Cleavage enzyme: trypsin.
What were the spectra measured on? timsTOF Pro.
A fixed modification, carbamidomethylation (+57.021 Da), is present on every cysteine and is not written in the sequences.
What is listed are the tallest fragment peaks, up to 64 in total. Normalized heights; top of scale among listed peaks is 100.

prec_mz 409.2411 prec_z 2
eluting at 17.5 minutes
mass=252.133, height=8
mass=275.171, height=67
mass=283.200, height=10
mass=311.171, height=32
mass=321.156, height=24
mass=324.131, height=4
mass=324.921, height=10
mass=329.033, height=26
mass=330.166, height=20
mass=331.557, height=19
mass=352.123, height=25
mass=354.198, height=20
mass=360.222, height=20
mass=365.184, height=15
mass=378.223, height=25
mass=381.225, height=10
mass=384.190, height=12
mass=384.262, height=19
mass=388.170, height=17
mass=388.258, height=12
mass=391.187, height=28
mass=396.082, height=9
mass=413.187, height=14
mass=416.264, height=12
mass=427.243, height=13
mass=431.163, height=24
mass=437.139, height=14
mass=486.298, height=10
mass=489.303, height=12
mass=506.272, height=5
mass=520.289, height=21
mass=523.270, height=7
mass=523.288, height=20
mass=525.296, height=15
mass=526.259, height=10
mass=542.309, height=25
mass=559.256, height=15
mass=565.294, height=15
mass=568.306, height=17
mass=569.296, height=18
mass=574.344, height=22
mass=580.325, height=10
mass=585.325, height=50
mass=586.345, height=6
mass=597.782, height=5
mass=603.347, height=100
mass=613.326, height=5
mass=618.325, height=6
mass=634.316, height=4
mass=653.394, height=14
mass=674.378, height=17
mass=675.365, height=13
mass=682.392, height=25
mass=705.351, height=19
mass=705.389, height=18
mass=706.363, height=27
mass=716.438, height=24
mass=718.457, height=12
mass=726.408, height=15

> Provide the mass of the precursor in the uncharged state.
Neutral mass: 816.468 Da; formula: (m/z − 1.00728) × 2.

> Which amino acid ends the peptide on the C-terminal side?
It is lysine (K).

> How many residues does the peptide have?
Residue count: 7.

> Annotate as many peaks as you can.
275.17: y2
388.26: y3
489.30: y4
603.35: y5
716.44: y6
311.17: b3-H2O
525.30: b5-H2O

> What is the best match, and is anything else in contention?
TLNTLQK
Confidence: near certain, 99%
Alternatives: none found

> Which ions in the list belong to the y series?
y2, y3, y4, y5 and y6.

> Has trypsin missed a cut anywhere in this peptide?
Missed cleavages: none.

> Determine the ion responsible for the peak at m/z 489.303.
mz=489.303; ion=y4; description=the last 4 residues (TLQK), charge 1+

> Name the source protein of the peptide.
UvrABC system protein C (uvrC, Q9A4F3), residues 161 to 167.